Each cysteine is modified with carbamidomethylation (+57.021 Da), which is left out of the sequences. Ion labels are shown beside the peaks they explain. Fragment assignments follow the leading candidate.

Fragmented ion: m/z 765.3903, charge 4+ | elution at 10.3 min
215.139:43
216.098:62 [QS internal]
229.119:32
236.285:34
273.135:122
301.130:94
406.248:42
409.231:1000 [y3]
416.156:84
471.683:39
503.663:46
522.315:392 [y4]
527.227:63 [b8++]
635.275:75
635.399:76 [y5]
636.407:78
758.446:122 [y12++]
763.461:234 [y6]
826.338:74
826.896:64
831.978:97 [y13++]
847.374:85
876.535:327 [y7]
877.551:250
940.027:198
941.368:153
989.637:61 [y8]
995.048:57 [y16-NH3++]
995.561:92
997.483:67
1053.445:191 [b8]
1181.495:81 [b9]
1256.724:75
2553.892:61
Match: (ac)-M(ox)EQNHQNLQSQFFIEHILQILPHR
Chance of being right: 90%
Mods: acetylation on the N-terminus and oxidation on M1; Backbone bonds with an ion: 10 of 23; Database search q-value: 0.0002; Species: Helicobacter pylori; Measured neutral mass: 3057.532 Da; Order not fixed by the main ion series: M1-L8, S10-Q11, F13-H16, P22-R24

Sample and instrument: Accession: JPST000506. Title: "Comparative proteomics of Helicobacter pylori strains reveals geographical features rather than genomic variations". The sample: organism: Helicobacter pylori. The peptides come from proteins digested with trypsin.